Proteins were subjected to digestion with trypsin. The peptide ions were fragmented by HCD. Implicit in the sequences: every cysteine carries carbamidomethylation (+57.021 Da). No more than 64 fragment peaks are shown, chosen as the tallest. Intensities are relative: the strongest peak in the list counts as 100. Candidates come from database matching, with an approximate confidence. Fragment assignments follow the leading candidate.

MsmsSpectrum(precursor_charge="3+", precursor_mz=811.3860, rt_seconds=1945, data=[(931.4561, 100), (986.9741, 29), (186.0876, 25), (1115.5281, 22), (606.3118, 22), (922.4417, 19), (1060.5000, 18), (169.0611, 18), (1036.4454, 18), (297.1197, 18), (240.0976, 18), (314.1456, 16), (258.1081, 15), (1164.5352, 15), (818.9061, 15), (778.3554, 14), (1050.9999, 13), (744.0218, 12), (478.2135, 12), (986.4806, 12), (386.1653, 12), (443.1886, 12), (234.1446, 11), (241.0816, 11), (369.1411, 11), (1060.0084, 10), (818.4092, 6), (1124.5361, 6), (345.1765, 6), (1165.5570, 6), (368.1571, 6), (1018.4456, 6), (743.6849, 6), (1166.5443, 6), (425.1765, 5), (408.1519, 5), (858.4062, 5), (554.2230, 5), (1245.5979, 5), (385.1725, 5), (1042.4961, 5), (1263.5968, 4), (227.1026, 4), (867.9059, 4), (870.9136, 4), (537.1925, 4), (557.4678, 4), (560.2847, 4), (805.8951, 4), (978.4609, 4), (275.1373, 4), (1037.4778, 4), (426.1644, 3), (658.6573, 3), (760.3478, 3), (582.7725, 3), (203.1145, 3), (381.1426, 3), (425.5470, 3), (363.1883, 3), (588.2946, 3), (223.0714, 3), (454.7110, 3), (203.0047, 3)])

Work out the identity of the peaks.
234.1446 → y2 +SK
363.1883 → y3 +E
478.2135 → y4 +D
606.3118 → y5 +K
778.3554 → y7 +GD
1036.4454 → y9 +EE
1164.5352 → y10 +K
582.7725 → y10^2
1263.5968 → y11 +V
818.4092 → y15^2
931.4561 → y17^2 +PE
1060.0084 → y19^2 +EQ
186.0876 → b2 +GQ
314.1456 → b3 +Q
443.1886 → b4 +E
345.1765 → y3-H2O
588.2946 → y5-H2O
760.3478 → y7-H2O
1018.4456 → y9-H2O
1245.5979 → y11-H2O
922.4417 → y17-H2O^2
986.4806 → y18-H2O^2
986.9741 → y18-NH3^2
1050.9999 → y19-H2O^2
1115.5281 → y20-NH3^2
169.0611 → b2-NH3
297.1197 → b3-NH3
425.1765 → b4-H2O
426.1644 → b4-NH3
554.2230 → b5-NH3
818.9061 → b15-H2O^2
227.1026 → internal PE
240.0976 → internal QE-H2O
258.1081 → internal QE
368.1571 → internal QQE-H2O
385.1725 → internal PEGT
386.1653 → internal QQE

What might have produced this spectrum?
GQQEQPEGTTLVKEEGDKDESK [0.99]

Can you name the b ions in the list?
b2, b3 and b4.

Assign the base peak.
The peak at m/z 931.4561 comes from y17^2, that is, the last 17 residues (PEGTTLVKEEGDKDESK), charge 2+.